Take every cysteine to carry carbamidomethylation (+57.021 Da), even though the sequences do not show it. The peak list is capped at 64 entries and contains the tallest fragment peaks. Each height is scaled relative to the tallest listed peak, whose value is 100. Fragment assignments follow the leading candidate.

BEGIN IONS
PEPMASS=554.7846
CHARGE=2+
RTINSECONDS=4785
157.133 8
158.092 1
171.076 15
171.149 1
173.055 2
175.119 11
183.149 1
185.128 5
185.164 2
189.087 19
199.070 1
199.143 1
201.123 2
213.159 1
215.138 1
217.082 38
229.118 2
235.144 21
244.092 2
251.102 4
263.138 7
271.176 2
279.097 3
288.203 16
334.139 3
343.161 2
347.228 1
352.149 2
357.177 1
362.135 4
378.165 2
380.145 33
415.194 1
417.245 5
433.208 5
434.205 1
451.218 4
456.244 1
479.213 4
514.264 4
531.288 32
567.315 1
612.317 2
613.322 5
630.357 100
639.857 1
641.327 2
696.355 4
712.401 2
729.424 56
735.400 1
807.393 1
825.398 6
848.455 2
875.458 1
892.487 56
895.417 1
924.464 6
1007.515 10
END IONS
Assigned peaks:
175.12	y1 +R
288.20	y2 +L
417.25	y3 +E
531.29	y4 +N
630.36	y5 +V
729.42	y6 +V
892.49	y7 +Y
1007.52	y8 +D
217.08	b2 +TD
380.15	b3 +Y
479.21	b4 +V
158.09	y1-NH3
271.18	y2-NH3
514.26	y4-NH3
712.40	y6-NH3
875.46	y7-NH3
199.07	b2-H2O
362.14	b3-H2O
189.09	a2
352.15	a3
451.22	a4
171.15	internal VV-CO
199.14	internal VV
235.14	internal YV-CO
244.09	internal NE
251.10	internal DY-CO
263.14	internal YV
279.10	internal DY
343.16	internal VNE
357.18	internal NEL
378.17	internal DYV
456.24	internal VNEL
Top candidate: TDYVVNELR [99%]
Calculated monoisotopic mass: 1107.5560 Da
Matched intensity: 84%
Bond coverage: 8 of 8
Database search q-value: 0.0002
Species: Aquifex aeolicus
Measured neutral mass: 1107.555 Da
Termini: one end was not made by the enzyme
Order taken from the database: none

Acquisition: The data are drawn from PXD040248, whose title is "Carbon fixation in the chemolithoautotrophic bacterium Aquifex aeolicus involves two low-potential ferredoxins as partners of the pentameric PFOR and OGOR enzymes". Origin (species): Aquifex aeolicus. Protein digestion was performed with trypsin. The instrument in this experiment was Q Exactive; ions were fragmented by HCD.